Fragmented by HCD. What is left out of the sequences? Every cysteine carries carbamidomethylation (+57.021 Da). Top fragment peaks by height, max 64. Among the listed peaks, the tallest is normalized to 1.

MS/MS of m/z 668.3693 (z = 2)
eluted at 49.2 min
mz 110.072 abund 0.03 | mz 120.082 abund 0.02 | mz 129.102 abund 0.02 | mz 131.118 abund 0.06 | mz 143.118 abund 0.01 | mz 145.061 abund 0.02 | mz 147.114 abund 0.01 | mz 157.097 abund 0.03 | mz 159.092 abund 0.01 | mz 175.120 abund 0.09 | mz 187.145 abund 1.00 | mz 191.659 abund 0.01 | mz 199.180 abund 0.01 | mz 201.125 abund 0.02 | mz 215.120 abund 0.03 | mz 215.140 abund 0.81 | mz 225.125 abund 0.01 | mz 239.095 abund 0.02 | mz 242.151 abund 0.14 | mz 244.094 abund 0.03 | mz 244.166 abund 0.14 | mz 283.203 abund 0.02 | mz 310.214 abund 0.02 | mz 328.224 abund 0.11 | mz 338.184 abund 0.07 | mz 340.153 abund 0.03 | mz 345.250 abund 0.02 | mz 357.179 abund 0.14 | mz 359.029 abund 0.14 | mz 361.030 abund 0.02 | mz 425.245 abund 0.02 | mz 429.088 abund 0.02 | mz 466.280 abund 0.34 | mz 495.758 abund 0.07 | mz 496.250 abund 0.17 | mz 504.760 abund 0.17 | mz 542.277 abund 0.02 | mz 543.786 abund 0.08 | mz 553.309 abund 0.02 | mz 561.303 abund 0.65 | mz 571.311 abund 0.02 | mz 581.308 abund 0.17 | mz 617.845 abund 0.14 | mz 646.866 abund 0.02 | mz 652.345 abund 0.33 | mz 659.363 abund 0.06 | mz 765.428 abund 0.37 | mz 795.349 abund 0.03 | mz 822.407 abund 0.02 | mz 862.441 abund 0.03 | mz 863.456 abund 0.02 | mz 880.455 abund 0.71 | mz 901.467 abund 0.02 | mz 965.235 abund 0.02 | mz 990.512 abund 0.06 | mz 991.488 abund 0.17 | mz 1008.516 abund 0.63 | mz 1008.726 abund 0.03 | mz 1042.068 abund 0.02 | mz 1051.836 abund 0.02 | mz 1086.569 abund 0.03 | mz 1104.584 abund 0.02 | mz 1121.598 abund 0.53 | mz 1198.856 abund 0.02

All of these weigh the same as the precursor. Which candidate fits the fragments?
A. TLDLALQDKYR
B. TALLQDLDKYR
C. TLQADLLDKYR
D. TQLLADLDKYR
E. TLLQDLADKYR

Answer: E (TLLQDLADKYR).

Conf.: 99%
Annotation: y(1) at 175.120; a(2) at 187.145; b(2) at 215.140; internal LQ at 242.151; internal QD at 244.094; b(3)-H2O at 310.214; b(3) at 328.224; y(2) at 338.184; internal LQD at 357.179; y(3) at 466.280; y(8)-H2O^2 at 495.758; y(8)-NH3^2 at 496.250; y(8)^2 at 504.760; y(9)^2 at 561.303; b(5) at 571.311; y(4) at 581.308; y(10)^2 at 617.845; y(5) at 652.345; precursor-H2O^2 at 659.363; y(6) at 765.428; y(7)-H2O at 862.441; y(7) at 880.455; y(8)-H2O at 990.512; y(8)-NH3 at 991.488; y(8) at 1008.516; y(9) at 1121.598